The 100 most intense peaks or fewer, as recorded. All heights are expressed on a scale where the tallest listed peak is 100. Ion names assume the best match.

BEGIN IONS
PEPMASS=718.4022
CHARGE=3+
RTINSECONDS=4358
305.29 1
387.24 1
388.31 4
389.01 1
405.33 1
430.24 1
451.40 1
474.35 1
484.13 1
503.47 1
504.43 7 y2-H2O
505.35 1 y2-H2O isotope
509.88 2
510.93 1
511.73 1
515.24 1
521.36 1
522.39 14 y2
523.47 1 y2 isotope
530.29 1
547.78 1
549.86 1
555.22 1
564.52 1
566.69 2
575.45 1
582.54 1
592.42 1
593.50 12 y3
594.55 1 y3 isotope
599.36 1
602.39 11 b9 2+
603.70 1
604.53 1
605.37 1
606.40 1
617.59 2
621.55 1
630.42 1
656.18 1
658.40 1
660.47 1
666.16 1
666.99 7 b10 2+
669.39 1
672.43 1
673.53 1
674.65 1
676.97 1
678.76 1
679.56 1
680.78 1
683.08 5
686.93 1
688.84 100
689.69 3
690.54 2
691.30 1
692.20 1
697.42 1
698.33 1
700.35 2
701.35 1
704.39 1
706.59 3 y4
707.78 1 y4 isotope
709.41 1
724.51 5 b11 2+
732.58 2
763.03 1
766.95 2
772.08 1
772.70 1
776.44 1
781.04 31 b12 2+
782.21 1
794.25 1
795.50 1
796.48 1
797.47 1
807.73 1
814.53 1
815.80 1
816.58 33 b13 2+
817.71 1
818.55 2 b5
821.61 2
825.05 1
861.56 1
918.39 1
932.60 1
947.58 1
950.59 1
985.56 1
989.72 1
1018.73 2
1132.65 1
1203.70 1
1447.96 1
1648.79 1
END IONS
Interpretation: (tmtpro)-TAEIVEANAEDIAK(tmtpro)A [very likely, 90%]
Mods: a TMTpro tag on the N-terminus and a TMTpro tag on K14 | Formula: C81[13C]14H159N19[15N]4O32 | Theoretical neutral mass: 2152.1873 Da | Intensity explained: 42% | Cleavages seen: 6 of 14 | Taxon: Streptomyces venezuelae | Cleavage: one end was not made by the enzyme

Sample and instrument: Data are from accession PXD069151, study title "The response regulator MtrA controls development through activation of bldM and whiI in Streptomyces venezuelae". Derived from Streptomyces venezuelae. Sample details: strain: NRRL B-65442; material: mycelium from agar colonies; time: 5 days; mixed channels: wild type and mtrA deletion, each on MYM agar and R2YE agar; genome: NZ_CP018074.1. Peptides were generated by digestion with trypsin. Instrument = Orbitrap Eclipse; fragmentation = CID. Low-resolution MS/MS; allow 0.5 m/z on fragment masses.